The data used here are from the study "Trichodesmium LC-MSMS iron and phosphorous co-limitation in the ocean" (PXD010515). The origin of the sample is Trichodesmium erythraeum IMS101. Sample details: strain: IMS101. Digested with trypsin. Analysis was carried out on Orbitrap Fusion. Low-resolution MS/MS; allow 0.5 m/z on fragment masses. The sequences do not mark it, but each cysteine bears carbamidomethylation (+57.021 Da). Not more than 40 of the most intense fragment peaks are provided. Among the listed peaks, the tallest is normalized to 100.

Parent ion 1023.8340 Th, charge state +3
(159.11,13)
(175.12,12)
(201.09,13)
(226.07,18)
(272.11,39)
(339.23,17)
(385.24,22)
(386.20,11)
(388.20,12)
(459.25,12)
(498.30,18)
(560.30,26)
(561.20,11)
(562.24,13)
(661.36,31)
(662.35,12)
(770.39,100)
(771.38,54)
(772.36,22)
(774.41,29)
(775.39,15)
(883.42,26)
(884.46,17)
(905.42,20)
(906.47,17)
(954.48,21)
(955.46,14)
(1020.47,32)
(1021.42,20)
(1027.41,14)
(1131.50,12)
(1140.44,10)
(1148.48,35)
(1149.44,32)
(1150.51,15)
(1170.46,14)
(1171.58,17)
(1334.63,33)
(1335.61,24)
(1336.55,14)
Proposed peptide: TMLSFITCDAAVSPQLWQDMLTTAVNR, 90%
Modified residues: only the fixed ones
Calculated mass: 3068.4769 Da
Error: +1.0 ppm
Explained intensity: 50%
Bond coverage: 11 of 26
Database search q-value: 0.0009
Source protein: Arginine biosynthesis bifunctional protein ArgJ (argJ, Q11AB4)
Organism: Trichodesmium erythraeum
Precursor neutral mass: 3068.480 Da
Termini: one end was not made by the enzyme
Residues whose order the peaks leave open: T1-C8, D9-A10, A11-L16, W17-Q18, V25-N26
Assigned peaks: immonium W = 159.11, y1 = 175.12, y2-17 = 272.11, y3 = 388.20, y4 = 459.25, y5 = 560.30, y5 M+1 = 561.20, b5-18 = 562.24, y6 = 661.36, y6 M+1 = 662.35, y7 = 774.41, y7 M+1 = 775.39, y8 = 905.42, b8 = 954.48, b8 M+1 = 955.46, y9 = 1020.47, y9 M+1 = 1021.42, y10-17 = 1131.50, b10 = 1140.44, y10 or b20^2+ = 1148.48, y11 = 1334.63, y11 M+1 = 1335.61